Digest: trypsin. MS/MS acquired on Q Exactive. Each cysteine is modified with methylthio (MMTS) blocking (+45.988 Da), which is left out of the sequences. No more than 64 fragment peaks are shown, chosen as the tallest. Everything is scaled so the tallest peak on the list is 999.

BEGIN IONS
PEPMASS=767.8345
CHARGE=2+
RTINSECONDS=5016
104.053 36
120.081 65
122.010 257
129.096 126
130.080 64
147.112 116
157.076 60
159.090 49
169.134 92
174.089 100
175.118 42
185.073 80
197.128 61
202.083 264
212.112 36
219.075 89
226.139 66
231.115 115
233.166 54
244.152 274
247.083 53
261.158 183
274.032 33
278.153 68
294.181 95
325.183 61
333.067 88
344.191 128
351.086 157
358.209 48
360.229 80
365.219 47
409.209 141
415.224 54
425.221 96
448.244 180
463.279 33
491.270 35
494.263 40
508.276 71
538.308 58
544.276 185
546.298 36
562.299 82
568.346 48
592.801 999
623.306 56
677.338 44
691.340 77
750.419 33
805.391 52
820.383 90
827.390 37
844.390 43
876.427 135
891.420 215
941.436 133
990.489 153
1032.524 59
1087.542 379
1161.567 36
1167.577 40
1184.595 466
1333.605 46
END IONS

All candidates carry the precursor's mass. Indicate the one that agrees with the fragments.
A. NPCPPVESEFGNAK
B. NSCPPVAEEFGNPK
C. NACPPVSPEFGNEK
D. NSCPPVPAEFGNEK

Pick B, NSCPPVAEEFGNPK. Matched b and y ions by option: 1 for A, 12 for B, 2 for C and 10 for D.

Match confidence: 99%
Ion assignments: [(592.801, "y11^2"), (1184.595, "y11"), (1087.542, "y10"), (202.083, "b2"), (891.420, "y8"), (544.276, "y10^2"), (990.489, "y9"), (147.112, "y1"), (174.089, "a2"), (294.181, "int PPV"), (169.134, "int PV-CO"), (820.383, "y7"), (333.067, "b3-H2O"), (562.299, "y5"), (691.340, "y6"), (120.081, "imm. F"), (197.128, "int PV"), (623.306, "int PPVAEE"), (358.209, "y3"), (365.219, "int PPVA"), (1167.577, "y11-NH3"), (494.263, "int PPVAE")]
Probably co-isolated: GWEEGVAQMSVGQR, 2+, precursor 767.36. Ions: y1 175.118, y5 546.298, y6 677.338, y10 1032.524, y11 1161.567